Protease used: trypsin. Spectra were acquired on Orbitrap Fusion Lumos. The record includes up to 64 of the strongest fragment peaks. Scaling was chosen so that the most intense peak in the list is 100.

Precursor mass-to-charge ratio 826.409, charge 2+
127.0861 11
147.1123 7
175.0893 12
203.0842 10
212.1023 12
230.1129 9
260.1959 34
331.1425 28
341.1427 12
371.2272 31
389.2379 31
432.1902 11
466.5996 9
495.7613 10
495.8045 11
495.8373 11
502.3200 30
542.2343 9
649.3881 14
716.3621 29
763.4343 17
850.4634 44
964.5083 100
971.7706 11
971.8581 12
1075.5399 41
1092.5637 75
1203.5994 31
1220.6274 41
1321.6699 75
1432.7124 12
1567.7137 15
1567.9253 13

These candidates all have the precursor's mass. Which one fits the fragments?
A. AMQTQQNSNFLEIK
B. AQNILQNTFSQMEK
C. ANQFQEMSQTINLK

Pick A, AMQTQQNSNFLEIK. In terms of matched b and y ions, the counts are 14 for A, 1 for B and 2 for C.

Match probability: 0.99
Ions assigned:
m/z 147.1123: y1
m/z 260.1959: y2
m/z 389.2379: y3
m/z 502.3200: y4
m/z 649.3881: y5
m/z 763.4343: y6
m/z 850.4634: y7
m/z 964.5083: y8
m/z 1092.5637: y9
m/z 1220.6274: y10
m/z 1321.6699: y11
m/z 203.0842: b2
m/z 331.1425: b3
m/z 432.1902: b4
m/z 371.2272: y3-H2O
m/z 1075.5399: y9-NH3
m/z 1203.5994: y10-NH3
m/z 1432.7124: y12-NH3
m/z 716.3621: y12-H2O 2+
m/z 542.2343: b5-H2O
m/z 175.0893: a2
m/z 212.1023: int(QT-H2O)
m/z 230.1129: int(QT)